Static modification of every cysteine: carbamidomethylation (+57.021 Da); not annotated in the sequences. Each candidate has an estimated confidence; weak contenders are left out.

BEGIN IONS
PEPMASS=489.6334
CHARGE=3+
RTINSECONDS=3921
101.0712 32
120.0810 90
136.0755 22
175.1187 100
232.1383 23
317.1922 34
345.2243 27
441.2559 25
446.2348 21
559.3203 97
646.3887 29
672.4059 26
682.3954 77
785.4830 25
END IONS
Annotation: {"y_1 +R": 175.12, "y_3 +AA": 317.19, "y_4 +E": 446.23, "y_5 +L": 559.32, "y_6 +L": 672.41, "y_7 +L": 785.48, "b_4": 441.26, "b_6 +LQ": 682.40, "b_2-NH3^2": 120.08, "immonium Q": 101.07}
Candidates, best first:
1) VRGQLQLLLEAAR, probability 99%
Modified residues: none
Elemental formula: C64H115N21O18
Calculated monoisotopic mass: 1465.8729 Da
Precursor mass error: +3.7 ppm
Matched intensity: 84%
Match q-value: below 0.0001
Protein match: Holliday junction branch migration DNA helicase RuvB (ruvB, A0ACD4BB51)
Protein positions: 36-48
Order taken from the database: V1-Q4, L5-Q6

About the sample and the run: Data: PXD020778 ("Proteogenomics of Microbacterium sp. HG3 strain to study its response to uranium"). The sample was sourced from Microbacterium sp. Experimental condition: strain: HG3. Proteolytic enzyme: trypsin. Recorded on Q Exactive HF.